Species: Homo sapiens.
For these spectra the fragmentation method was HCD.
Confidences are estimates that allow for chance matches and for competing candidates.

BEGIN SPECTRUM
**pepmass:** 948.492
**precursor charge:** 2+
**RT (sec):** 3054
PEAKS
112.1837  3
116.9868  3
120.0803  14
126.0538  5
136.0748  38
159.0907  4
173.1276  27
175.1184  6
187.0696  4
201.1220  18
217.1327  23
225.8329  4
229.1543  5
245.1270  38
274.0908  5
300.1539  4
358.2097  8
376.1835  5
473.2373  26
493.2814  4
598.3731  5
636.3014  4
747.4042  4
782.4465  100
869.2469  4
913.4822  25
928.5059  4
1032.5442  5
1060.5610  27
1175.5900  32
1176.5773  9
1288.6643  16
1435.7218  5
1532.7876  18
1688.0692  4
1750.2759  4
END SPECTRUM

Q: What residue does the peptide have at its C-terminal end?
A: R = arginine.

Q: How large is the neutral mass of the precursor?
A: By the relation M = (m/z − 1.00728) × 2, M is 1894.969 Da.

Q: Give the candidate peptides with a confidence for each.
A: SIYPFLDFMPSPQVVR
Probability: 99%
Alternative assignments: -

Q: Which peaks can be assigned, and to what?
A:
ion	m/z
y1 +R	175.12
y5	598.37
y7 +PS	782.45
y8 +M	913.48
y9 +F	1060.56
y10 +D	1175.59
y11 +L	1288.66
y12 +F	1435.72
y13 +P	1532.79
b2 +SI	201.12
a2	173.13
PF-CO internal	217.13
PF internal	245.13
PFL internal	358.21
FLD internal	376.18
PFLD internal	473.24
Imm-F	120.08
Imm-Y	136.07

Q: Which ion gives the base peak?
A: m/z: 782.4465 | Ion: y7 | Description: the last 7 residues (PSPQVVR), charge 1+

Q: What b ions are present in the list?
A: b2.

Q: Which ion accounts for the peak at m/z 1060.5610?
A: m/z 1060.5610 represents y9, namely the last 9 residues (FMPSPQVVR), charge 1+.